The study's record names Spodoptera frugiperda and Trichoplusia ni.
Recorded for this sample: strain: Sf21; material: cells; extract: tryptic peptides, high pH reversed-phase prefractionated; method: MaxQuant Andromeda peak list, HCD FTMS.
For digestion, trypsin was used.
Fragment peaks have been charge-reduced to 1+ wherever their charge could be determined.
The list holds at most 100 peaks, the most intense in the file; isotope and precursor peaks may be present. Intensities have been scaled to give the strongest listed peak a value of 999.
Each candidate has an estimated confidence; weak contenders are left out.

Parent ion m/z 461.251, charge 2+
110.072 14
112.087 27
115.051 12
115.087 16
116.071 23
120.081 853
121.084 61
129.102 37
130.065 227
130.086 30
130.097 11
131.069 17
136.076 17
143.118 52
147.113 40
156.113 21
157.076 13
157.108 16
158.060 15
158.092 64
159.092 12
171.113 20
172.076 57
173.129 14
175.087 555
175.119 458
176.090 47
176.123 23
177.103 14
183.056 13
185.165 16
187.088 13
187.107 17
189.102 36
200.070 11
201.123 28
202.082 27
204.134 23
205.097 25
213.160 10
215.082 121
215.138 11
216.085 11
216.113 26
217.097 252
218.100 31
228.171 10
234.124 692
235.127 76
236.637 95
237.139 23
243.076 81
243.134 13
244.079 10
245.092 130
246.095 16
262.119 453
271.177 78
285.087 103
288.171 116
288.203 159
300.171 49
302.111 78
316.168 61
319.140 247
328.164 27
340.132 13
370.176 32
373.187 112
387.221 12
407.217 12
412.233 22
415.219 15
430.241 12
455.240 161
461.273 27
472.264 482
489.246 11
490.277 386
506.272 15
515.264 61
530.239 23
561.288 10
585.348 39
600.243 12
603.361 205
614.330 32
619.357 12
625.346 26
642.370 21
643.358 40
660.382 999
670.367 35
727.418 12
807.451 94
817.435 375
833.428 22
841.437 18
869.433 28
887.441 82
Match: NFGIW(+15.99)LR - 90%
Mods: oxidation on W5 | Stretches of unproven order: none
Assigned peaks: {"175.119": "y1", "288.203": "y2", "490.277": "y3", "603.361": "y4", "660.382": "y5", "807.451": "y6", "262.119": "b2", "319.140": "b3", "157.108": "y1-18", "158.092": "y1-17", "271.177": "y2-17", "472.264": "y3-18", "585.348": "y4-18", "643.358": "y5-17", "245.092": "b2-17", "302.111": "b3-17", "234.124": "a2", "143.118": "internal-GI-28", "171.113": "internal-GI", "177.103": "internal-FG-28", "205.097": "internal-FG", "288.171": "internal-IW(+15.99)-28", "316.168": "internal-IW(+15.99)", "373.187": "internal-GIW(+15.99)", "112.087": "imm. R-17", "120.081": "imm. F", "159.092": "imm. W", "121.084": "imm. F+i", "176.123": "y1+i", "235.127": "a2+i", "246.095": "b2-17+i"}